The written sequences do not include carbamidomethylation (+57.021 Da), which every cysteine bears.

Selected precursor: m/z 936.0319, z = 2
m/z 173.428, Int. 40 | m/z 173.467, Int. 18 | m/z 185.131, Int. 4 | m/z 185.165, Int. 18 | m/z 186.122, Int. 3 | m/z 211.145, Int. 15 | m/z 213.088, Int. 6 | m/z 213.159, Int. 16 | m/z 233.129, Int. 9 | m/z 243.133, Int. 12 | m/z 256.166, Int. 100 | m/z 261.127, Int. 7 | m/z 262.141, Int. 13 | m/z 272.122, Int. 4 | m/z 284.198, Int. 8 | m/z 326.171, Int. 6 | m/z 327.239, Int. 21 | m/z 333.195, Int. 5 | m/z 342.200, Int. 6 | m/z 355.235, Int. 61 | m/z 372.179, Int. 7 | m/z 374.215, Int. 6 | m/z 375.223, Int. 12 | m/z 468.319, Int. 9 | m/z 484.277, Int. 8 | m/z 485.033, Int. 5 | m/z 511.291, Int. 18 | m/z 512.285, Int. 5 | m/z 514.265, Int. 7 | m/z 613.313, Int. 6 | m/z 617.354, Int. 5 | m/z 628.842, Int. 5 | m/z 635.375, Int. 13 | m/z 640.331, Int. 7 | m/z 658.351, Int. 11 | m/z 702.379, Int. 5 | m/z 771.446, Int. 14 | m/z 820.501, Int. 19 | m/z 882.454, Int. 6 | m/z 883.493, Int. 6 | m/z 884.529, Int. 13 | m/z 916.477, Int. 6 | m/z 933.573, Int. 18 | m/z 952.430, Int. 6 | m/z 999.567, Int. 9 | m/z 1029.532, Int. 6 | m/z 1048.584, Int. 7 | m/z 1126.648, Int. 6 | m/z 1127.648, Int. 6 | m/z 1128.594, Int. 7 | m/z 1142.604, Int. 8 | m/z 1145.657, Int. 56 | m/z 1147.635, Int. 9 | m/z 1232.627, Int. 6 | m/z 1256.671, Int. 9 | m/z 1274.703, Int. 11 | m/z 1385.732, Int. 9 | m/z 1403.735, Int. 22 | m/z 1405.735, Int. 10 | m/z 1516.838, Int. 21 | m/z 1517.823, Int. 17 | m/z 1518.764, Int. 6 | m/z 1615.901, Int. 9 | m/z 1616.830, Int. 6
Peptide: AAIVIEEPDLGKFILDK [0.99]
Modified residues: none; Elemental formula: C87H143N19O26; Calculated mass: 1870.0452 Da; Backbone bonds with an ion: 11 of 16; Taxon: Fusobacterium nucleatum; Precursor neutral mass: 1870.049 Da
Annotation:
m/z 185.13: int. AI
m/z 185.17: int. IV-CO
m/z 186.12: int. GK
m/z 213.09: int. PD
m/z 213.16: int. IV
m/z 243.13: int. IE
m/z 256.17: b3
m/z 262.14: y2
m/z 284.20: int. AIV
m/z 326.17: int. PDL
m/z 327.24: a4
m/z 333.20: int. GKF
m/z 342.20: int. VIE
m/z 355.24: b4
m/z 372.18: int. IEE
m/z 375.22: y3
m/z 468.32: b5
m/z 511.29: int. PDLGK
m/z 617.35: y5-H2O
m/z 628.84: y11-H2O^2
m/z 635.38: y5
m/z 702.38: y12^2
m/z 820.50: y7
m/z 933.57: y8
m/z 1048.58: y9
m/z 1127.65: y10-H2O
m/z 1145.66: y10
m/z 1256.67: y11-H2O
m/z 1274.70: y11
m/z 1385.73: y12-H2O
m/z 1403.74: y12
m/z 1516.84: y13
m/z 1615.90: y14

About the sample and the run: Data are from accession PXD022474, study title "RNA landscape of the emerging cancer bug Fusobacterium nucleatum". Taxon: Fusobacterium nucleatum subsp. nucleatum ATCC 23726. Conditions of this sample: strain: ATCC 23726. The digestion used trypsin. Instrument = Orbitrap Fusion; fragmentation = HCD.